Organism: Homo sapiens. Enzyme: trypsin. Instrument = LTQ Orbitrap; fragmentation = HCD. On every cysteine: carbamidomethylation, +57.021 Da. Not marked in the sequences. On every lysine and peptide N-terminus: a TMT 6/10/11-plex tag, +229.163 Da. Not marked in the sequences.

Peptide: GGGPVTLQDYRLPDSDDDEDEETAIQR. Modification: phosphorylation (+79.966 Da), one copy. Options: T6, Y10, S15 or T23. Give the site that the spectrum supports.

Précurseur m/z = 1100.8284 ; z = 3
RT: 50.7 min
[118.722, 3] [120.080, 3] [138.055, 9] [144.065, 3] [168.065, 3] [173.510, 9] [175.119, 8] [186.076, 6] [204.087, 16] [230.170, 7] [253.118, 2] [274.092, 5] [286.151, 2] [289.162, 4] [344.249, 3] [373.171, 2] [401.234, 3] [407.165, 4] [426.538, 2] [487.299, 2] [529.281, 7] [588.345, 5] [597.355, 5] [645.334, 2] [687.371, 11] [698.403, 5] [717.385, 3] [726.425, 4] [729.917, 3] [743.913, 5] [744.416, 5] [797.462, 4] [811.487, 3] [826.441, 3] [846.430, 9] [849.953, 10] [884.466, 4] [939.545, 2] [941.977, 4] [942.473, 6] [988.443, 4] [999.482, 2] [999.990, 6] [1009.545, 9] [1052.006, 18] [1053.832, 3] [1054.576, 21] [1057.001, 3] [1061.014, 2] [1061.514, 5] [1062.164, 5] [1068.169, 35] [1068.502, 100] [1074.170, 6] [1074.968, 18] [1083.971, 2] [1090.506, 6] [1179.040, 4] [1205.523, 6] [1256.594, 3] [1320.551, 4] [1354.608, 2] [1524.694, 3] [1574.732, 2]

Position of the modification: S15. Written out: GGGPVTLQDYRLPDS[+79.9663]DDDEDEETAIQR. b11++ at 687.371, b12++ at 743.913 and b14++ at 849.953 will fit S15 but will not fit Y10. Modification at S15 explains y7 at 846.430, y9 at 1090.506 and y10 at 1205.523; modification at T23 does not. With the modification on S15 there is a fit to b11++ at 687.371, b14++ at 849.953 and b9 at 1054.576; with it on T6 there is not.

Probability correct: 0.99
Ion assignments: 1068.502 is precursor-H3PO4+++ 13C, 1068.169 is precursor-H3PO4+++, 1054.576 is b9, 1074.968 is y18-H3PO4++, 687.371 is b11++, 849.953 is b14++, 846.430 is y7, 175.119 is y1, 230.170 is intact tag, 1090.506 is y9, 1205.523 is y10, 942.473 is b16-H3PO4++ 13C, 744.416 is b12++ 13C, 698.403 is b6, 588.345 is y5, 597.355 is b5, 743.913 is b12++, 941.977 is b16-H3PO4++, 1320.551 is y11, 1179.040 is b20-H3PO4++, 884.466 is b15-H3PO4++, 717.385 is y6, 1057.001 is b18-H3PO4++, 401.234 is b3, 811.487 is b7, 999.482 is b17-H3PO4++, 286.151 is y2-NH3, 487.299 is y4, 939.545 is b8